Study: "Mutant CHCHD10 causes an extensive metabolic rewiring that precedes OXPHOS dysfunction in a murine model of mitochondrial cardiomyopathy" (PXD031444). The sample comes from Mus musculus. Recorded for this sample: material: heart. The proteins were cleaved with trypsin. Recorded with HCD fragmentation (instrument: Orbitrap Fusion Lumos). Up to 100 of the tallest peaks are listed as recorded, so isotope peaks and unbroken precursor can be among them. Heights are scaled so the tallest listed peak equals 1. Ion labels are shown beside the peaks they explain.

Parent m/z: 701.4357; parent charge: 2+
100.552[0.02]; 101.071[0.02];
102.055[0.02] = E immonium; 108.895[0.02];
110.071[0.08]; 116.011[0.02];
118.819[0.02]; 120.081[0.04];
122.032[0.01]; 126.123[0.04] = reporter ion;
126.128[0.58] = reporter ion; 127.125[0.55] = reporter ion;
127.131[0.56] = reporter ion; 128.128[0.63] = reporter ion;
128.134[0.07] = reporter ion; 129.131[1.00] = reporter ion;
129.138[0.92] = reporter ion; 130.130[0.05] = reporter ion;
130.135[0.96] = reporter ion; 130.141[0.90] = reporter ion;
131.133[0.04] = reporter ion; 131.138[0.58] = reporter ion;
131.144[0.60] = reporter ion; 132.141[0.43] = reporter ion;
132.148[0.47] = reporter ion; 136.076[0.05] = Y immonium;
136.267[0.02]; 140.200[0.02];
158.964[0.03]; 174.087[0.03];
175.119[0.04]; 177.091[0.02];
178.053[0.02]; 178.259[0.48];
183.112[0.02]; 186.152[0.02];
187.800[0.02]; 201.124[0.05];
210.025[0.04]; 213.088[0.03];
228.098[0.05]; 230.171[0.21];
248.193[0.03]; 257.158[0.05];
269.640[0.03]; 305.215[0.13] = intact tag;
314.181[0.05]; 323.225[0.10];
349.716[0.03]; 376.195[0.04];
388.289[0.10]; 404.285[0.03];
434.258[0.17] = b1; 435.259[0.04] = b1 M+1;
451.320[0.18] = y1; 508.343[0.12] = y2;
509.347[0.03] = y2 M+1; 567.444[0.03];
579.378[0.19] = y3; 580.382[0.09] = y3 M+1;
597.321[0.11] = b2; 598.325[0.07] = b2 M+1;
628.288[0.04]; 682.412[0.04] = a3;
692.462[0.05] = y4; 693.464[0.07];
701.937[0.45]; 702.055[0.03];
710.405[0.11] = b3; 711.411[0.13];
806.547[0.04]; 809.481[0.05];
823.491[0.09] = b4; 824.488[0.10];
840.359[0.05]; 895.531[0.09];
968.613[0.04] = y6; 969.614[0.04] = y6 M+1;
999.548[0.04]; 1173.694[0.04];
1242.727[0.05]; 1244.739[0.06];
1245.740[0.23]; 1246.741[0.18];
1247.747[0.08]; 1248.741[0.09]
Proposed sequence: [TMTpro]-EYLIAGK[TMTpro], very high, 99%
Modified residues: a TMTpro tag on the N-terminus and a TMTpro tag on K7
Calculated monoisotopic mass: 1400.8524 Da
Backbone bonds with an ion: 6 of 6
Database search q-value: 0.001
Taxon: Mus musculus
Observed mass: 1400.857 Da